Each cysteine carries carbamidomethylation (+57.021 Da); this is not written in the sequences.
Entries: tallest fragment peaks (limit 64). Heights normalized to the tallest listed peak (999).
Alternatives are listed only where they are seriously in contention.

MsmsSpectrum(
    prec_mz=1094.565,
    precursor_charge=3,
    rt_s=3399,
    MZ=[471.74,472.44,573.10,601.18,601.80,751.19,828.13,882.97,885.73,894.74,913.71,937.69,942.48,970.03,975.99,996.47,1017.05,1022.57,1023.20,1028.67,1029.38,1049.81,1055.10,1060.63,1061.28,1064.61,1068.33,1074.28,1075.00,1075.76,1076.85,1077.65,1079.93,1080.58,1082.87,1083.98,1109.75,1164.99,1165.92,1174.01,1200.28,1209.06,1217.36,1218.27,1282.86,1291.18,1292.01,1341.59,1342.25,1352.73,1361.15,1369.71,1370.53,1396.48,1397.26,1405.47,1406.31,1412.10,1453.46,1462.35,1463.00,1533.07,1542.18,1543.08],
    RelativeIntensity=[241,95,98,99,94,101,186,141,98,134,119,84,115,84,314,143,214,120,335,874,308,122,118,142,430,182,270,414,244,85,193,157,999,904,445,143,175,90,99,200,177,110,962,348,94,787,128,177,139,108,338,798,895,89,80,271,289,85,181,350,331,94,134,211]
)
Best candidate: TPCNAGTFSQPEKVYTLSVSGDRLIVGTAGR
Confidence in the match: 90%
Mods: only the fixed ones
Bonds covered: 13 of 30
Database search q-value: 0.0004
Protein's organism: Homo sapiens
Neutral mass: 3280.673 Da
Marked peaks: 601.18 (b6); 751.19 (y15(2+)); 894.74 (y25(3+)); 913.71 (y26(3+)); 942.48 (y9); 996.47 (y19(2+)); 1028.67 (y29(3+)); 1061.28 (y20(2+)); 1064.61 (b10); 1109.75 (y21(2+)); 1174.01 (y22(2+)); 1217.36 (y23(2+)); 1291.18 (y24(2+)); 1341.59 (y25(2+)); 1352.73 (b25-H2O(2+)); 1369.71 (y26(2+)); 1405.47 (y27(2+)); 1462.35 (y28(2+)); 1542.18 (y29(2+))

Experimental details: Origin (species): Homo sapiens. Recorded for this sample: material: cultured cells; health: colorectal cancer; mixed cell lines: SW480 (non-metastatic) and SW620 (metastatic). Cleavage enzyme: trypsin. These spectra were measured on LTQ Orbitrap Velos. MS2 resolution: low (0.5 m/z tolerance).